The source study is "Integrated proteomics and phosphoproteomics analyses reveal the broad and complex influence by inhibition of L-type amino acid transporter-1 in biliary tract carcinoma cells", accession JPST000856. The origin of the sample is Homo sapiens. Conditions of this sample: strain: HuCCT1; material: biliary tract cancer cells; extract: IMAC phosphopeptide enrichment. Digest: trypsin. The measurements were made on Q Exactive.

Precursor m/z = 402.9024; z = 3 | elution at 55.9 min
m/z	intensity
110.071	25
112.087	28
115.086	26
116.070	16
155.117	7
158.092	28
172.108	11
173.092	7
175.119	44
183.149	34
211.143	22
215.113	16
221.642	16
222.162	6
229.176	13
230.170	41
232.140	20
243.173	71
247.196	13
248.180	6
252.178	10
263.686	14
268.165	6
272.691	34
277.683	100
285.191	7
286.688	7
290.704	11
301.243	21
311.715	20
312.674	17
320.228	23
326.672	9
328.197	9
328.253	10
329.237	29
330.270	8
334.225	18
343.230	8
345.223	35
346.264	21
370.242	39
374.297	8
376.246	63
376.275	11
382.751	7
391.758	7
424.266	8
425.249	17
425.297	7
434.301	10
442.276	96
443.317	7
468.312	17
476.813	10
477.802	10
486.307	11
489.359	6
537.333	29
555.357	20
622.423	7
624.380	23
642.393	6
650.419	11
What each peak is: imm. R-NH3 at 112.09, y1-NH3 at 158.09, y1 at 175.12, internal-LP-CO at 183.15, internal-LP at 211.14, y2-NH3 at 215.11, y4++ at 221.64, whole tag at 230.17, y2 at 232.14, b2++ at 243.17, internal-PLG at 268.17, b3-H3PO4++ at 277.68, a1 at 301.24, b3++ at 326.67, y3-NH3 at 328.20, b1 at 329.24, b4-H3PO4++ at 334.23, y3 at 345.22, p-H3PO4+++ at 370.24, b5-H3PO4++ at 382.75, y4-H2O at 424.27, y4-NH3 at 425.25, y4 at 442.28, b2-NH3 at 468.31, y5 at 555.36, y6-H3PO4 at 624.38
Peptide: [TMT6plex]-VRS[Phospho]LPLGR 99%
PTMs: a TMT 6/10/11-plex tag on the N-terminus and phosphorylation on S3; Matched intensity: 60%; Bond coverage: 7 of 7; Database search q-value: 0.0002; Source protein: Innate immunity activator protein (INAVA, Q3KP66); Species: Homo sapiens